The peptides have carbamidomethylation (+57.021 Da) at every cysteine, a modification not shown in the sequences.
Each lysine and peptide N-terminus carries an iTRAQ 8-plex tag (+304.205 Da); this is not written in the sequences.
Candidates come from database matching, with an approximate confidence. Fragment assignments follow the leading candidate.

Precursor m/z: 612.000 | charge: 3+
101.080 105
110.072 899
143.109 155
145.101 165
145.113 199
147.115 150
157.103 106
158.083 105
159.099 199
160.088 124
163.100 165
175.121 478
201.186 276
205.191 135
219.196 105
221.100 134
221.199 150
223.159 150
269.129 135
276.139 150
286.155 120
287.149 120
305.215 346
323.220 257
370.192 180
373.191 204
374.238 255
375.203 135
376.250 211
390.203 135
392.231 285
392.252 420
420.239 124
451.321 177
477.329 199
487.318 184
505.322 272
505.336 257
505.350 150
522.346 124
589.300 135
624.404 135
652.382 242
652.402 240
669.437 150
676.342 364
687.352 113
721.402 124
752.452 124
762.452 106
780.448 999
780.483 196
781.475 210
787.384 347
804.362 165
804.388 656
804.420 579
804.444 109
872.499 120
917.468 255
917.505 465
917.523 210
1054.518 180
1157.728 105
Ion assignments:
m/z 780.448: b4
m/z 110.072: H immonium
m/z 804.388: y7
m/z 175.121: y1
m/z 392.252: b1
m/z 676.342: y6
m/z 787.384: y7-NH3
m/z 505.322: b2
m/z 917.468: y8
m/z 652.402: b3
m/z 917.523: b5
m/z 477.329: a2
m/z 487.318: b2-H2O
m/z 1054.518: y9
m/z 390.203: y3
m/z 589.300: y5
m/z 624.404: a3
m/z 752.452: a4
m/z 286.155: y2-NH3
m/z 762.452: b4-H2O
Suggested sequence: SIFQHIQSAQSQR, 99%
Mods: only the fixed ones
Molecular formula: C72[13C]7H128N25[15N]O24
Explained intensity: 44%
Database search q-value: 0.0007
Protein: Thyroid hormone receptor associated protein 3 (THRAP3, A0ABI7YUA9)
Taxon: Felis catus
Residues whose order the peaks leave open: A9-Q10, S11-Q12

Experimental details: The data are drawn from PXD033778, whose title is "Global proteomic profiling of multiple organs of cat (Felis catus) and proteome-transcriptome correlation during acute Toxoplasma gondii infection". Species: Felis catus. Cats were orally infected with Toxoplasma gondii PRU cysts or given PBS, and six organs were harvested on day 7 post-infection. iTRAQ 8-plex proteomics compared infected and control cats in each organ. The sample: time: 7 days post-infection. The protease used was trypsin. Source instrument: TripleTOF 5600.